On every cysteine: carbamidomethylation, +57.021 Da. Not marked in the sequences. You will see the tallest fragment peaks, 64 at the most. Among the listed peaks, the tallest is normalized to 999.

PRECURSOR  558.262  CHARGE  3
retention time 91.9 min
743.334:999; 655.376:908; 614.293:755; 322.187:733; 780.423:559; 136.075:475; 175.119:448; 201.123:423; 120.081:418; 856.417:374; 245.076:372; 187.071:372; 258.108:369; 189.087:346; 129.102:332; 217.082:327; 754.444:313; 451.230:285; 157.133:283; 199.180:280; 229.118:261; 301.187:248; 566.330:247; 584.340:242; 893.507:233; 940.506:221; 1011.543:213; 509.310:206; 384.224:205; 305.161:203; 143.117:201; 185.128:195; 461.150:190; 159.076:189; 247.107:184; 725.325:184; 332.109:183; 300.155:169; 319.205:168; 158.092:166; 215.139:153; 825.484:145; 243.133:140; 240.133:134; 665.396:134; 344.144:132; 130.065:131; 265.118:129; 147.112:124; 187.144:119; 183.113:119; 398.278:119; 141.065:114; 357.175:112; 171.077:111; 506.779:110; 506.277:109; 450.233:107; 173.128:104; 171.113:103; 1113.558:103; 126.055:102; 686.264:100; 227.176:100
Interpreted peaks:
y1	175.119
y2	322.187
y3	451.230
y4	614.293
y5	743.334
y6	856.417
y9	1113.558
b2	217.082
b3	332.109
b4	461.150
y1-NH3	158.092
y2-NH3	305.161
y5-H2O	725.325
b7-H2O	686.264
a2	189.087
int(DEV)	344.144
immonium F	120.081
immonium Y	136.075
Candidate sequences:
* SEDEVGSLIEYEFR (prob. 99%)
Calculated mass: 1671.7628 Da | Share of listed intensity explained: 39% | Bonds covered: 10 of 13 | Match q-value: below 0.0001 | Protein: Integrin alpha-6 (ITGA6, P23229) | Residues: 861-874 | Species: Homo sapiens | Precursor neutral mass: 1671.764 Da

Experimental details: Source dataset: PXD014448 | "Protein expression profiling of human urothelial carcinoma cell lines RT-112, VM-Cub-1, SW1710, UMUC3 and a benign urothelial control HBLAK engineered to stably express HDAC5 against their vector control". The sample was sourced from Homo sapiens. Recorded for this sample: strain: VM-CUB-1; material: cultured cells; genotype: empty vector control; health: urothelial carcinoma; medium: DMEM GlutaMAX with 10% fetal calf serum. Enzyme used for proteolysis: trypsin. Acquired on Q Exactive with HCD.